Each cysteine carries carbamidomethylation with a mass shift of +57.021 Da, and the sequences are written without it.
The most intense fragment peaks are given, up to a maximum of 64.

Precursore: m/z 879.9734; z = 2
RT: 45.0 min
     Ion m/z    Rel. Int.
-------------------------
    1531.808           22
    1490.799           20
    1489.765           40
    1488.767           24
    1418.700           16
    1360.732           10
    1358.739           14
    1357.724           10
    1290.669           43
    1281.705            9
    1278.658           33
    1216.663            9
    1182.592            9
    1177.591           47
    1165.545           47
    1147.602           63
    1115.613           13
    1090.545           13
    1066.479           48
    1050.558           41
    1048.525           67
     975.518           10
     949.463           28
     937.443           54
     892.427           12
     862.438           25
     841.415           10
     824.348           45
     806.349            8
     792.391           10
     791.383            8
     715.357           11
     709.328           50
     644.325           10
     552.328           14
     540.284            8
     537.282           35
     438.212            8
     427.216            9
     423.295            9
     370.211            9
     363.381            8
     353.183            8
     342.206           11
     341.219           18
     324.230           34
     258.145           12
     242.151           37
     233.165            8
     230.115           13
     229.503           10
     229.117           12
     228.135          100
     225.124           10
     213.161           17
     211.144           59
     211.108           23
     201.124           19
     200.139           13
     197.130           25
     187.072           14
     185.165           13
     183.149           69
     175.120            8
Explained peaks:
* 200.14 = a2
* 211.11 = b2-NH3
* 228.14 = b2
* 341.22 = b3
* 370.21 = internal-QLQ
* 715.36 = y5
* 862.44 = y6
* 975.52 = y7
* 1090.55 = y8
* 1177.59 = y9
* 1290.67 = y10
* 1418.70 = y11
* 1531.81 = y12
Putative peptide: VQLQLSDIFYEIYK 99%
Molecular formula: C84H127N17O24 | Bond coverage: 8 of 13 | Observed mass: 1757.932 Da | Order not shown by the fragments: V1-Q2, Y10-K14

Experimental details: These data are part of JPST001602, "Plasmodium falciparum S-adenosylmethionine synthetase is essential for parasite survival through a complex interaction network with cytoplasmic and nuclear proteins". Experimental condition: organism: Plasmodium falciparum; strain: NF54; extract: streptavidin pull-down of biotinylated proteins; method: nanoLC-MS/MS Orbitrap Exploris 480 DDA positive mode. The proteins had been digested by trypsin. Spectra were acquired by HCD fragmentation.